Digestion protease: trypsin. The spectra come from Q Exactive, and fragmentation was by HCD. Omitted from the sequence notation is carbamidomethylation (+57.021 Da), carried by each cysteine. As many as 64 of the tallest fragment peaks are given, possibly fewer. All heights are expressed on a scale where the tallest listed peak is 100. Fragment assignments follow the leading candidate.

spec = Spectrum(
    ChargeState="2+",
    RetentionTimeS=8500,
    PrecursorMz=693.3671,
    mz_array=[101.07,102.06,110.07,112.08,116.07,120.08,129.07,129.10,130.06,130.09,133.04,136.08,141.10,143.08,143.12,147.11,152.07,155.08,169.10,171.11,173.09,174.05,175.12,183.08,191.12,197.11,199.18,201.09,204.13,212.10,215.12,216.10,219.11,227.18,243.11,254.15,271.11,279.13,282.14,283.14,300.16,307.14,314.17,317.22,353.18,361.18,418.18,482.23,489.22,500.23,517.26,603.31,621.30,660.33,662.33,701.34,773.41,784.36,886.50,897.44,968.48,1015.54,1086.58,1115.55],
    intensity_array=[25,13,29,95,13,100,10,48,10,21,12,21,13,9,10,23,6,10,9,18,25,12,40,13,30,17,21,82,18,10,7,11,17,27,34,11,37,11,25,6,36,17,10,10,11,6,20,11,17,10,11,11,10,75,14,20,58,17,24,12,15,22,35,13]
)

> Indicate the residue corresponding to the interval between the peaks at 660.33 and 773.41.
Observed 113.08, residue mass 113.08, matched to leucine or isoleucine (L/I).

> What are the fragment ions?
mz,ion
175.12,y1
361.18,y3
603.31,y5
660.33,y6
773.41,y7
886.50,y8
1015.54,y9
1086.58,y10
201.09,b2
300.16,b3
500.23,b5
183.08,b2-H2O
282.14,b3-H2O
353.18,b4-H2O
482.23,b5-H2O
102.06,a1
173.09,a2
314.17,int AEI

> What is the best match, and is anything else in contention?
EAVAEILGIEADR, 0.99

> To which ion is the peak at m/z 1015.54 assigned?
m/z 1015.54 is y9: the last 9 residues (EILGIEADR), charge 1+.